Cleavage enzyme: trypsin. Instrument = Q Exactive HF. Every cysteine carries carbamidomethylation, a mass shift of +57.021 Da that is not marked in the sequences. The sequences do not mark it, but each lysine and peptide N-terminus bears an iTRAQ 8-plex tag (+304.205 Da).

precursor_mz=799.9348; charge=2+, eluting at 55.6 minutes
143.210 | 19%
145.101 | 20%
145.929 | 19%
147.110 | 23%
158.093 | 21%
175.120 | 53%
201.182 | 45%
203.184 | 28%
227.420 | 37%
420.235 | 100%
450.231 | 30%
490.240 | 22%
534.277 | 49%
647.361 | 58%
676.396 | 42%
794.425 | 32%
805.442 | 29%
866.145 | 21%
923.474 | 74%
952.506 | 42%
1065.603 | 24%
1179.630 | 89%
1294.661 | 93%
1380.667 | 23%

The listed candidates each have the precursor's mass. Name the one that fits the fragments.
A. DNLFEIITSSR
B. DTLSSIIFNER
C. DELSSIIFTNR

A fits best.

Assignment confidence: 99%
Assigned peaks:
mz,ion
158.09,y1-NH3
175.12,y1
420.24,b1
450.23,y4
534.28,b2
647.36,b3
676.40,y6
794.43,b4
805.44,y7
923.47,b5
952.51,y8
1065.60,y9
1179.63,y10